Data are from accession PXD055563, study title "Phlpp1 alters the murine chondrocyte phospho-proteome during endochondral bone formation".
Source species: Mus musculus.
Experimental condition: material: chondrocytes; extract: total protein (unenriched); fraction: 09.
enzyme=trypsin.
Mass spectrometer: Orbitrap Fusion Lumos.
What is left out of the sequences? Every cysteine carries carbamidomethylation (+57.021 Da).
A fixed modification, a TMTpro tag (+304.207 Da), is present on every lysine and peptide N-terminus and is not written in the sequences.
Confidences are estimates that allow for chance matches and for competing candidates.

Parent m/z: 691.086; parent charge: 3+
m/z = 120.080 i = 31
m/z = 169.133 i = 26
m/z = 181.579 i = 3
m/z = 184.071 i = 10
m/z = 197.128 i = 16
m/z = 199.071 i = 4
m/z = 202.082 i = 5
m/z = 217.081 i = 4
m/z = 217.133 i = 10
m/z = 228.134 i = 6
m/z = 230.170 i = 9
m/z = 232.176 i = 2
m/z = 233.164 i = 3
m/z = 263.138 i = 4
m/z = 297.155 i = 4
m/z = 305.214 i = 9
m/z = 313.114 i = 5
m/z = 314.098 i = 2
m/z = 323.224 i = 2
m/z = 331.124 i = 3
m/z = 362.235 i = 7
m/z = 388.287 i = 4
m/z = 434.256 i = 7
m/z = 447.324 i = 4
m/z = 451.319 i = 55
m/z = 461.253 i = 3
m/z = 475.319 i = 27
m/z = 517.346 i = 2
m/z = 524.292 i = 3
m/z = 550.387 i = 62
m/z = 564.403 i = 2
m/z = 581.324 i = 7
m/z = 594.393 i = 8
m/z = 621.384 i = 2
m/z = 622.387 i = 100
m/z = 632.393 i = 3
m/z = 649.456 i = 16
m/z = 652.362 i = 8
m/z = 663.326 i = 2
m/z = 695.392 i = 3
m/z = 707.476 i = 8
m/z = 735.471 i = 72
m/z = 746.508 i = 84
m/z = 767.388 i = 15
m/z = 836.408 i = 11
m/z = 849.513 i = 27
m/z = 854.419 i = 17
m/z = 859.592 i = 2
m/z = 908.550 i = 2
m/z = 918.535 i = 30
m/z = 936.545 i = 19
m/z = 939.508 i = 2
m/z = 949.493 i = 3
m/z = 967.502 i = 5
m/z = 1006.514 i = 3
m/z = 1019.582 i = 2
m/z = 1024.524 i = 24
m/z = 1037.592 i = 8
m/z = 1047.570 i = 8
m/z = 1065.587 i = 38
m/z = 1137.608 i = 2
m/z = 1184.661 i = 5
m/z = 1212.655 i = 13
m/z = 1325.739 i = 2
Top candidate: GLFINSEFLPVVK
Confidence: almost certain, 99%
Monoisotopic mass: 2070.2374 Da; Intensity explained: 81%; Neutral mass: 2070.236 Da
Ions assigned: y1 +K (451.32), y2 +V (550.39), y3 +V (649.46), y4 +P (746.51), y5 +L (859.59), b1 +G (362.24), b2 +L (475.32), b3 +F (622.39), b4 +I (735.47), b5 +N (849.51), b6 +S (936.55), b7 +E (1065.59), b8 +F (1212.66), b9 +L (1325.74), b6-H2O (918.54), b7-H2O (1047.57), a2 (447.32), a3 (594.39), a4 (707.48), a6 (908.55), a7 (1037.59), a8 (1184.66), int PV-CO (169.13), int NS-H2O (184.07), int PV (197.13), int SE-H2O (199.07), int NS (202.08), int SE (217.08), int IN (228.13), int NSE-H2O (313.11), int NSE (331.12), immonium F (120.08), intact tag (305.21)